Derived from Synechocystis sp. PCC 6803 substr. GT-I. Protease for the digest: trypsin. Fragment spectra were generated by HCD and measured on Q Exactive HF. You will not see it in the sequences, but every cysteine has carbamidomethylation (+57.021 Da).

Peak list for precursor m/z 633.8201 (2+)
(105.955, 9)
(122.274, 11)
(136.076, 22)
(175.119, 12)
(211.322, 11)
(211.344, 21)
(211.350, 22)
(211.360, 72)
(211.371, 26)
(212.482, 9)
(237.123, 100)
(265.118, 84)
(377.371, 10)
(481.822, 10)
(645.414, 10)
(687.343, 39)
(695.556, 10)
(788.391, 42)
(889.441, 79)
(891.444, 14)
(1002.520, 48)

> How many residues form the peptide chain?
Length: 11 residues.

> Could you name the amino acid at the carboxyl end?
R (arginine).

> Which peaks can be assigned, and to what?
136.076,imm. Y
175.119,y1
237.123,a2
265.118,b2
687.343,y6
788.391,y7
889.441,y8
1002.520,y9

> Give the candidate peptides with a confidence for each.
TYLTTGPQETR
Est. probability: 99%
Alternative assignments: nothing close

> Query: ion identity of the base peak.
At m/z 237.123 the ion is a2, which denotes the first 2 residues (TY), charge 1+, minus CO.

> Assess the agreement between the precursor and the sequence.
By calculation the m/z is 633.8199, which means an error of +0.4 ppm.

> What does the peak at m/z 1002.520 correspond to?
The peak at m/z 1002.520 belongs to y9, i.e. the last 9 residues (LTTGPQETR), charge 1+.

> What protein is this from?
Ribosome-binding ATPase YchF (ychF, P73886), residues 281 to 291.